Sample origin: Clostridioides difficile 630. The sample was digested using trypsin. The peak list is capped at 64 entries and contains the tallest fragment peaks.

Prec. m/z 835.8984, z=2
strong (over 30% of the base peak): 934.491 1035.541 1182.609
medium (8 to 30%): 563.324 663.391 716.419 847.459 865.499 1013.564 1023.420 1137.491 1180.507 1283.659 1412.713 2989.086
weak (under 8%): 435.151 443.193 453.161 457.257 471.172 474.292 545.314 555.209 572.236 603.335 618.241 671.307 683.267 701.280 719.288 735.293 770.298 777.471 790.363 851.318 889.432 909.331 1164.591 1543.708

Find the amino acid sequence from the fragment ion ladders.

The 2+ precursor at m/z 835.8984 corresponds to a neutral mass of 1669.782 Da.

y ions, from the C-terminus, starting at water plus a proton (19.018):
y 474.292: +455.274 = a gap, not read here
y 603.335: +129.043 = E
y 716.419: +113.084 = L/I
y 847.459: +131.040 = M
y 934.491: +87.032 = S
y 1035.541: +101.050 = T
y 1182.609: +147.068 = F
y 1283.659: +101.050 = T
End of the y ladder to MH+: 387.13 = a gap, not read here

That gives [gap 387.13]TFTSMLE[gap 455.274]; these steps do not settle the rest. Each L may be isoleucine.

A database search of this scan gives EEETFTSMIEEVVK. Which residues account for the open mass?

Gap 387.13 -> EEE (387.128)
Gap 455.274 -> EVVK (455.274)
Peptide mass: 1669.776 Da (calculated).

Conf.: 99%
Peaks accounted for: {"471.172": "b4-H2O", "474.292": "y4", "603.335": "y5", "618.241": "b5-H2O", "716.419": "y6", "719.288": "b6-H2O", "847.459": "y7", "934.491": "y8", "1035.541": "y9", "1164.591": "y10-H2O", "1182.609": "y10", "1283.659": "y11"}